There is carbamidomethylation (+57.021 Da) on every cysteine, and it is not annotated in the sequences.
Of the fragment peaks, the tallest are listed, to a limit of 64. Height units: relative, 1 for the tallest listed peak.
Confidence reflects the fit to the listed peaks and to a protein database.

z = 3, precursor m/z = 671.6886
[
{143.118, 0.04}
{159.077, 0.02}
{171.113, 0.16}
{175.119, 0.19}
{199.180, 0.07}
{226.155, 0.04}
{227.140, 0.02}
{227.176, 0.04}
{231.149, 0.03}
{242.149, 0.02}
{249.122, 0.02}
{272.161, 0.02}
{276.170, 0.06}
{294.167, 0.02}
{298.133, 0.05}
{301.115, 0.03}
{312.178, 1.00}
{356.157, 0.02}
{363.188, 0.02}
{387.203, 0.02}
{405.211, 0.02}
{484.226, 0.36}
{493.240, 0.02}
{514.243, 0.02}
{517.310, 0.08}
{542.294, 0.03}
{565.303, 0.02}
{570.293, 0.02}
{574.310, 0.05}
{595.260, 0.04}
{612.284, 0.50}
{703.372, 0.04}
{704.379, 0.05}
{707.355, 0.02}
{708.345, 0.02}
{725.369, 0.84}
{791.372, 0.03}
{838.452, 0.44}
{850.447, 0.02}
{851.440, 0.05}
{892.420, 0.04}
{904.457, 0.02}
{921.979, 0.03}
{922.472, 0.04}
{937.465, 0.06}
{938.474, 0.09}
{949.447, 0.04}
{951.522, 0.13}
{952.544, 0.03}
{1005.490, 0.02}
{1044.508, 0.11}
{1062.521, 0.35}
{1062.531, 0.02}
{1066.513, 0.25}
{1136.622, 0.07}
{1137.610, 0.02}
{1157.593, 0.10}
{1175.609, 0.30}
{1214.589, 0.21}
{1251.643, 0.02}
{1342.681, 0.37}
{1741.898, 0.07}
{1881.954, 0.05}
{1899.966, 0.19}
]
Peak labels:
143.118,a2
159.077,GT internal
171.113,b2
175.119,y1
199.180,II-CO internal
227.176,II internal
242.149,QI internal
249.122,TF internal
272.161,b3
276.170,FK internal
294.167,y2-H2O
298.133,y5-NH3²⁺
301.115,DGQ internal
312.178,y2
363.188,y6²⁺
484.226,y4
595.260,y5-NH3
612.284,y5
707.355,y6-H2O
708.345,y6-NH3
725.369,y6
838.452,y7
851.440,b17²⁺
921.979,y17²⁺
922.472,y17²⁺+i
1044.508,b11-H2O
1062.521,b11
1136.622,y10
1157.593,b12-H2O
1175.609,b12
1251.643,y11
1741.898,y16
1881.954,y18-H2O
1899.966,y18
Suggested sequence: IGTGGTFKDGQIILQGDHR
Estimated confidence: near certain, 99%
PTMs: none
Molecular formula: C87H141N27O28
Calculated mass: 2012.0439 Da
Precursor mass error: +0.0 ppm
Backbone bonds with an ion: 12 of 18
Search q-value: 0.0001
Neutral mass: 2012.044 Da

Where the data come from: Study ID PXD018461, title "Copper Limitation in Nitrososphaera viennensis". Species: Nitrososphaera viennensis EN76. The sample: strain: EN76; material: cells; treatment: copper limitation (TETA chelator); time: 13 days; extract: TRIzol protein extract. Protein digestion was performed with trypsin. Acquisition instrument: Q Exactive Plus. Fragment peaks have been charge-reduced to 1+ wherever their charge could be determined.